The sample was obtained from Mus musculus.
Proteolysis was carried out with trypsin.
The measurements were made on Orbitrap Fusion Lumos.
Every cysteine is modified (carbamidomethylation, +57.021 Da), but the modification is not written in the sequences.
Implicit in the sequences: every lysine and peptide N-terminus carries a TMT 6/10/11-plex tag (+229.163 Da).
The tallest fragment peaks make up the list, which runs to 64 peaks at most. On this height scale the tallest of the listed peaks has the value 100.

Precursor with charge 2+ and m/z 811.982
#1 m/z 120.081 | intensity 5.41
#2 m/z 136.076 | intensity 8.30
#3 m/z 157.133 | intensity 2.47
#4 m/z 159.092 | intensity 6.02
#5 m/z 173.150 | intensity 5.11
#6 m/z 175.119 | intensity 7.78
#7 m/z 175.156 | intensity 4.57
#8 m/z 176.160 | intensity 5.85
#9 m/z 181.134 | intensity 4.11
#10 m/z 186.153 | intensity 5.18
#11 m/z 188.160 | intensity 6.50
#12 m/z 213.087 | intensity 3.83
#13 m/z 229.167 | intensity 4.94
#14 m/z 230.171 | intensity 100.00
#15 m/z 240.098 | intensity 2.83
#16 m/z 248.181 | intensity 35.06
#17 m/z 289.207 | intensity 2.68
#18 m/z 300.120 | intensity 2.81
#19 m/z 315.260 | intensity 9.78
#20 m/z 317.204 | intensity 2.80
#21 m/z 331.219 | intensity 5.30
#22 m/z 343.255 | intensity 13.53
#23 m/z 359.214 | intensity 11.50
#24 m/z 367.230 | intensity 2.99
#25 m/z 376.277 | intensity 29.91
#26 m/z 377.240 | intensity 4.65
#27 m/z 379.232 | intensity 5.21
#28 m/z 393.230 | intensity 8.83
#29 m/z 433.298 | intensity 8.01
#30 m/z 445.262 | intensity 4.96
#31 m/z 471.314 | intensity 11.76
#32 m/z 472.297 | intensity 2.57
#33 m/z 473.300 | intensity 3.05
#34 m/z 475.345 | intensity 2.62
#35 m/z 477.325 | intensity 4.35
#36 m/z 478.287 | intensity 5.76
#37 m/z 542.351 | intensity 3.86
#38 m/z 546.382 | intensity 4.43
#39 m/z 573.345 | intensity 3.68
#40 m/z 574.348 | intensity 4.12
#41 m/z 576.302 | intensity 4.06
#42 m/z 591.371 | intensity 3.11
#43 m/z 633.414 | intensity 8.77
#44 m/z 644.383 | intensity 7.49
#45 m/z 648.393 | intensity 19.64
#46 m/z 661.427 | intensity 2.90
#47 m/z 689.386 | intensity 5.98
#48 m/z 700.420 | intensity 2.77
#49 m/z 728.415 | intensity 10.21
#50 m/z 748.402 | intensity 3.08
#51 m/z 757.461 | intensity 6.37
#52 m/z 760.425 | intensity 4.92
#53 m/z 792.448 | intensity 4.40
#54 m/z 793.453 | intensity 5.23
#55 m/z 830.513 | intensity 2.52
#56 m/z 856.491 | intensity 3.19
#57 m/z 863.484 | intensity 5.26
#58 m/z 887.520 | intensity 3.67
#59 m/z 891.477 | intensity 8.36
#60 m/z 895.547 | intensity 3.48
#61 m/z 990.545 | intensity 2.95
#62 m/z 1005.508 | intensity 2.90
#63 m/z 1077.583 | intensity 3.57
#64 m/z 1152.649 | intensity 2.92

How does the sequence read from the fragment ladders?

At charge 2+, a precursor m/z of 811.982 gives a neutral mass of 1621.949 Da.

The y-ion series, read from the C-terminus, with a start of 19.018 (water plus a proton):
y1 376.277: +357.259 = K(+229.16)
y2 433.298: +57.021 = G
y3 546.382: +113.084 = L/I
y4 633.414: +87.032 = S
y6 895.547: +262.133 = possibly V + Y (order not shown)
y? 1152.649: +257.102 = possibly A + W, or C(+57.02) + P, or E + Q (order not shown)
Between the last y ion and the whole peptide (MH+): 470.31 = possibly L/I + Q, after taking off the terminal +229.16 (order not shown)

b ions read from the N-terminal end; the starting point is a proton (1.007):
b1 343.255: +342.248 = L/I with the terminal +229.16
b2 471.314: +128.059 = Q
b3 542.351: +71.037 = A
b? 728.415: +186.064 = possibly W, or A + D, or E + G (order not shown)
b? 891.477: +163.062 = Y
b? 990.545: +99.068 = V
b? 1077.583: +87.038 = S
How far from the last b ion to MH+ minus water? 527.36 = a gap, left open

Sequence with mass gaps: LQA[gap 186.064]YVSLGK. Any L could be I.

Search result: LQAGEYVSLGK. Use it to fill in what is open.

The gap of 186.064 is GE, calculated 186.064.
The whole peptide comes to 1621.945 Da, against 1621.949 measured.

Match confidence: 0.99
Peak identities: immonium Y at 136.08 | intact tag at 230.17 | a1 at 315.26 | b1 at 343.26 | y1 at 376.28 | y2 at 433.30 | b2 at 471.31 | b3 at 542.35 | y3 at 546.38 | y4 at 633.41 | a5 at 700.42 | b5 at 728.42 | b6 at 891.48 | y6 at 895.55 | b7 at 990.55 | b8 at 1077.58 | y9 at 1152.65
Probable co-eluting peptide: EITALAPSTMK, charge 2, m/z 810.48; its peaks: b2 at 472.30 | b3 at 573.35 | b4 at 644.38 | y5 at 792.45 | y6 at 863.48